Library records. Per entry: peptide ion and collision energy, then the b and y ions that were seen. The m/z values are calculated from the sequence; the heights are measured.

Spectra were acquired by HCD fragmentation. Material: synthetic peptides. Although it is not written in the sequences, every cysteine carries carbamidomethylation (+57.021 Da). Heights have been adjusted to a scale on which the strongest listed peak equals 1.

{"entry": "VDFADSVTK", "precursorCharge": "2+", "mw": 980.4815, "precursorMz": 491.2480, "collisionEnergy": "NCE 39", "moz": [147.113, 215.103, 248.160, 347.229, 362.171, 434.261, 549.288, 620.325, 635.267, 767.393, 882.420], "I": [0.28, 0.56, 1.00, 0.21, 0.03, 0.51, 0.39, 0.55, 0.02, 0.39, 0.27], "label": ["y_1", "b_2", "y_2", "y_3", "b_3", "y_4", "y_5", "y_6", "b_6", "y_7", "y_8"]}

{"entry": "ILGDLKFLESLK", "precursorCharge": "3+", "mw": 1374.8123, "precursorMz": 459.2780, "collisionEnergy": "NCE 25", "moz": [147.113, 227.175, 347.229, 399.224, 432.763, 476.271, 489.305, 546.819, 575.329, 589.356, 631.871, 736.424, 864.519], "I": [0.03, 0.11, 0.03, 0.03, 0.03, 0.02, 0.21, 0.02, 1.00, 0.04, 0.78, 0.13, 0.03], "label": ["y_1", "b_2", "y_3", "b_4", "y_7^2", "y_4", "y_8^2", "y_9^2", "y_10^2", "y_5", "y_11^2", "y_6", "y_7"]}

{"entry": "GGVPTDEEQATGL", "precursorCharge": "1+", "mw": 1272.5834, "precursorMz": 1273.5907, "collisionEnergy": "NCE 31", "moz": [290.171, 489.267, 656.289, 785.331, 913.390, 984.427, 1060.479, 1085.475], "I": [0.18, 0.29, 0.23, 0.35, 0.33, 0.60, 1.00, 0.30], "label": ["y_3", "y_5", "b_7", "b_8", "b_9", "b_10", "y_10", "b_11"]}

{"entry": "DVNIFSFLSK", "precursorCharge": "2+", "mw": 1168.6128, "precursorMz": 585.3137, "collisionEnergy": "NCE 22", "moz": [147.113, 215.103, 234.145, 329.146, 347.229, 442.230, 478.266, 494.297, 527.800, 581.329, 589.298, 676.330, 728.398, 823.398, 841.482, 936.483, 955.525, 1023.515], "I": [0.04, 0.42, 0.12, 0.56, 0.10, 0.30, 0.17, 0.12, 0.02, 0.31, 0.07, 0.04, 1.00, 0.03, 0.23, 0.02, 0.70, 0.02], "label": ["y_1", "b_2", "y_2", "b_3", "y_3", "b_4", "y_8^2", "y_4", "y_9^2", "y_5", "b_5", "b_6", "y_6", "b_7", "y_7", "b_8", "y_8", "b_9"]}

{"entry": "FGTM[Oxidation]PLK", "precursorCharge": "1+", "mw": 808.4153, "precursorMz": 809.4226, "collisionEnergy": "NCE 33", "moz": [147.113, 205.097, 260.197, 306.145, 357.250, 453.180, 504.285, 550.233, 605.333, 662.354, 663.317], "I": [0.14, 0.06, 0.08, 0.17, 1.00, 0.14, 0.05, 0.03, 0.03, 0.03, 0.03], "label": ["y_1", "b_2", "y_2", "b_3", "y_3", "b_4", "y_4", "b_5", "y_5", "y_6", "b_6"]}

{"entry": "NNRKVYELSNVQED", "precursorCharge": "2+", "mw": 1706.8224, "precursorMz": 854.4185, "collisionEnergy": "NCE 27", "moz": [134.045, 263.087, 385.194, 391.146, 490.214, 513.289, 609.815, 612.358, 659.349, 691.289, 723.378, 740.376, 775.421, 787.900, 797.397, 804.373, 904.464, 1017.548, 1096.479, 1104.580, 1218.623, 1317.691], "I": [0.23, 0.10, 0.18, 0.73, 0.12, 0.15, 0.39, 0.58, 0.53, 0.17, 1.00, 0.15, 0.38, 0.78, 0.14, 0.17, 0.41, 0.60, 0.10, 0.24, 0.28, 0.62], "label": ["y_1", "y_2", "b_3", "y_3", "y_4", "b_4", "b_10^2", "b_5", "b_11^2", "y_6", "b_12^2", "y_12^2", "b_6", "b_13^2", "y_13^2", "y_7", "b_7", "b_8", "y_9", "b_9", "b_10", "b_11"]}

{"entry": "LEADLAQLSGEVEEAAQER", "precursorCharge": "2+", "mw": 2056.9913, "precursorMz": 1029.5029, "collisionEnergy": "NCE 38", "moz": [175.119, 243.134, 304.162, 314.171, 429.198, 432.220, 503.257, 542.282, 574.294, 613.319, 703.337, 741.378, 832.380, 931.448, 1060.491, 1117.512, 1204.544, 1317.628, 1445.687, 1516.724], "I": [0.35, 0.49, 0.10, 0.11, 0.45, 0.15, 0.18, 0.12, 0.38, 0.09, 0.30, 0.03, 0.23, 0.36, 0.14, 0.47, 1.00, 0.47, 0.21, 0.19], "label": ["y_1", "b_2", "y_2", "b_3", "b_4", "y_3", "y_4", "b_5", "y_5", "b_6", "y_6", "b_7", "y_7", "y_8", "y_9", "y_10", "y_11", "y_12", "y_13", "y_14"]}

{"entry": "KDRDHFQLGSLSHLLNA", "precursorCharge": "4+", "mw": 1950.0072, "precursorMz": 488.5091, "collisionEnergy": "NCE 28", "moz": [204.098, 244.129, 309.819, 326.662, 347.514, 366.521, 395.532, 400.196, 462.237, 464.225, 507.923, 515.257, 520.767, 545.618, 549.278, 567.325, 583.313, 592.794, 621.327, 649.336, 652.316, 654.357, 692.852, 761.381, 799.385, 817.924], "I": [0.07, 0.02, 0.14, 0.03, 0.04, 0.12, 0.09, 0.10, 0.06, 0.74, 0.95, 0.05, 0.30, 1.00, 0.30, 0.02, 0.50, 0.49, 0.96, 0.07, 0.03, 0.03, 0.19, 0.34, 0.02, 0.08], "label": ["y_2", "b_2", "b_7^3", "b_5^2", "b_8^3", "b_9^3", "b_10^3", "b_6^2", "b_12^3", "b_7^2", "b_13^3", "b_4", "b_8^2", "b_14^3", "b_9^2", "y_5", "b_15^3", "b_10^2", "b_16^3", "b_11^2", "b_5", "y_6", "b_12^2", "b_13^2", "b_6", "b_14^2"]}

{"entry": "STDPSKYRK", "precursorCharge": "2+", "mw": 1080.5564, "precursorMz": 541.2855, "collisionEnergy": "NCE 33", "moz": [147.113, 189.087, 304.114, 341.206, 389.732, 447.246, 466.277, 468.233, 497.769, 594.372, 681.404, 778.457, 893.484], "I": [0.07, 0.10, 0.07, 0.03, 1.00, 0.23, 0.08, 0.05, 0.06, 0.08, 0.22, 0.69, 0.15], "label": ["y_1", "b_2", "b_3", "y_5^2", "y_6^2", "y_7^2", "y_3", "b_8^2", "y_8^2", "y_4", "y_5", "y_6", "y_7"]}

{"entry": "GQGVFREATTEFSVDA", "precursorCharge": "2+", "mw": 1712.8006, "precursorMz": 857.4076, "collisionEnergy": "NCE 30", "moz": [186.087, 205.082, 243.109, 304.150, 342.177, 391.182, 524.265, 538.251, 588.786, 645.347, 662.320, 705.836, 774.389, 845.426, 946.474, 1047.522, 1176.564, 1225.570, 1323.633, 1372.638, 1410.665], "I": [0.28, 0.70, 0.17, 0.18, 0.10, 0.07, 0.06, 0.12, 0.28, 0.14, 0.07, 0.18, 0.13, 0.41, 0.39, 0.32, 1.00, 0.08, 0.36, 0.08, 0.22], "label": ["b_2", "y_2", "b_3", "y_3", "b_4", "y_4", "b_10^2", "y_5", "b_11^2", "b_6", "b_12^2", "b_13^2", "b_7", "b_8", "b_9", "b_10", "b_11", "y_11", "b_12", "y_12", "b_13"]}

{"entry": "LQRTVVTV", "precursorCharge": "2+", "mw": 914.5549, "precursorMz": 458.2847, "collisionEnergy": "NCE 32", "moz": [118.086, 219.134, 242.150, 250.153, 299.687, 318.202, 349.221, 398.251, 399.745, 499.299, 598.367, 674.420, 697.436, 798.483, 802.478], "I": [0.29, 0.69, 0.05, 0.03, 0.06, 0.01, 0.02, 0.07, 0.05, 0.15, 0.73, 0.08, 1.00, 0.24, 0.06], "label": ["y_1", "y_2", "b_2", "b_4^2", "b_5^2", "y_3", "b_6^2", "b_3", "b_7^2", "b_4", "b_5", "y_6", "b_6", "b_7", "y_7"]}

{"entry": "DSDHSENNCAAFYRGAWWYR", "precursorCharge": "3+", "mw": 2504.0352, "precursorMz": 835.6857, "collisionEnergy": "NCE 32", "moz": [175.119, 203.066, 455.152, 542.184, 579.286, 652.820, 671.227, 688.338, 710.341, 723.857, 803.872, 838.399, 860.894, 898.358, 899.313, 917.915, 982.436, 991.398, 1025.953, 1094.482, 1201.417], "I": [0.17, 0.02, 0.22, 0.11, 0.02, 0.02, 0.03, 0.05, 0.02, 0.04, 0.09, 0.09, 0.13, 0.02, 0.02, 0.29, 0.39, 0.02, 1.00, 0.07, 0.02], "label": ["y_1", "b_2", "b_4", "b_5", "y_8^2", "y_9^2", "b_6", "y_10^2", "y_4", "y_11^2", "y_12^2", "y_6", "y_13^2", "b_16^2", "b_8", "y_14^2", "y_15^2", "b_17^2", "y_16^2", "y_17^2", "b_11"]}

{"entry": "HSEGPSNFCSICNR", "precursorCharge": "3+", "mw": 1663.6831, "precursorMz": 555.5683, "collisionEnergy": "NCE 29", "moz": [175.119, 225.098, 254.611, 281.642, 289.162, 298.127, 325.158, 354.141, 355.149, 405.173, 411.162, 428.683, 449.193, 478.707, 508.215, 562.277, 595.247, 649.309, 709.290, 809.339, 856.358, 956.408, 1016.389, 1070.451, 1103.421], "I": [0.05, 0.07, 0.03, 0.04, 0.08, 0.05, 0.02, 0.04, 0.04, 0.11, 0.27, 0.18, 0.46, 0.04, 0.02, 0.29, 0.15, 1.00, 0.70, 0.65, 0.23, 0.11, 0.02, 0.01, 0.03], "label": ["y_1", "b_2", "b_5^2", "y_4^2", "y_2", "b_6^2", "y_5^2", "b_3", "b_7^2", "y_6^2", "b_4", "b_8^2", "y_3", "y_7^2", "b_5", "y_4", "b_6", "y_5", "b_7", "y_6", "b_8", "y_7", "b_9", "y_8", "b_10"]}